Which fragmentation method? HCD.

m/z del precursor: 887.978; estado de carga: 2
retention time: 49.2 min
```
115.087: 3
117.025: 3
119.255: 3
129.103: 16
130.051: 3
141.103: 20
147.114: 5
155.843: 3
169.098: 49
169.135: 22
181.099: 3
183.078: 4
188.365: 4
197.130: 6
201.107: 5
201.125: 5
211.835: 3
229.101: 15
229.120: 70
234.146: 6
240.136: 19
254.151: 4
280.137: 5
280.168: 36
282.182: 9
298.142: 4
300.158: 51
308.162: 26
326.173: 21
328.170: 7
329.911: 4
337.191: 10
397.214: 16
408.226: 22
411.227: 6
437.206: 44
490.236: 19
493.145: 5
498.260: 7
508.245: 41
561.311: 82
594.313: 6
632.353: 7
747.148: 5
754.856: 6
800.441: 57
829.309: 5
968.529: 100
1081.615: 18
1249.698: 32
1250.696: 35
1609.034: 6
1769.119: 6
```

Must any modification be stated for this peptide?
No reportable modification.

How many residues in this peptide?
Residue count: 18.

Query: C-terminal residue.
The residue is lysine (K).

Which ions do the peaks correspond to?
147.114 is y1 | 234.146 is y2 | 561.311 is y5 | 632.353 is y6 | 800.441 is y8 | 968.529 is y10 | 1081.615 is y11 | 1249.698 is y13 | 326.173 is b3 | 129.103 is y1-18 | 308.162 is b3-18 | 437.206 is b4-18 | 508.245 is b5-18 | 141.103 is int(AP-28) | 169.098 is int(AP) | 169.135 is int(PV-28) | 197.130 is int(PV) | 201.107 is int(PM-28) | 201.125 is int(VE-28) | 229.101 is int(PM) | 229.120 is int(VE) | 240.136 is int(APA) | 282.182 is int(PAL) | 298.142 is int(EAP) | 300.158 is int(VEA) | 328.170 is int(PMV) | 337.191 is int(PAPA) | 397.214 is int(PVEA) | 408.226 is int(PAPAA) | 1250.696 is y13 13C

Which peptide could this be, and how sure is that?
EPVEAPALPAPAAPMVSK
ID confidence: confident
Alternative assignments: none in contention